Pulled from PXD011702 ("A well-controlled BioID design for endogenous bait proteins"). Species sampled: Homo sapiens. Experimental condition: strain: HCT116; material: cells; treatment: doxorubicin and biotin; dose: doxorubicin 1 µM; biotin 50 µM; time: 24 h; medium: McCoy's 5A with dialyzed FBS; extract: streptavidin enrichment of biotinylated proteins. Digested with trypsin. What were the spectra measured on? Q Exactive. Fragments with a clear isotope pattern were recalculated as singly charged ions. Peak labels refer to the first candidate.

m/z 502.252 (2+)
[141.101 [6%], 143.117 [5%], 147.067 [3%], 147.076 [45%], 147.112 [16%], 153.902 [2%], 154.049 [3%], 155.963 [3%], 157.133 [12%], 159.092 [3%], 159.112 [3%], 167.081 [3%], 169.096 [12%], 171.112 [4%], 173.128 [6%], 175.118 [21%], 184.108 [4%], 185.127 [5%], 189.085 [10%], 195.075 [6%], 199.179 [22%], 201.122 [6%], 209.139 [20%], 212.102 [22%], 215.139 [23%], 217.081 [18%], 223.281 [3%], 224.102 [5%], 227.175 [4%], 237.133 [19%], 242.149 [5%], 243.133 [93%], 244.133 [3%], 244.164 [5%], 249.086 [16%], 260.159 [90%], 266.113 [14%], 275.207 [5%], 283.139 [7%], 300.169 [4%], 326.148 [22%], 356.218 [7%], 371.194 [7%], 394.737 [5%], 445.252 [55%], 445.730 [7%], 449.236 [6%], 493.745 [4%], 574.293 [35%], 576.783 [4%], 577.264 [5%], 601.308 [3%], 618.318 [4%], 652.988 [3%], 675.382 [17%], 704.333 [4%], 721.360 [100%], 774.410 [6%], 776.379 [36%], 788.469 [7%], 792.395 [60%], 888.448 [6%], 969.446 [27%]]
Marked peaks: 175.118 [y1] | 445.252 [y4] | 574.293 [y5] | 721.360 [y6] | 792.395 [y7] | 212.102 [b2] | 283.139 [b3] | 704.333 [y6-NH3] | 195.075 [b2-NH3] | 266.113 [b3-NH3] | 184.108 [a2]
Peptide call: NPAFEGVNR
Assignment confidence: secure, 99%
Chemical formula: C43H66N14O14
Theoretical neutral mass: 1002.4883 Da
Intensity explained: 33%
Backbone bonds with an ion: 5 of 8
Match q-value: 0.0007
Precursor neutral mass: 1002.489 Da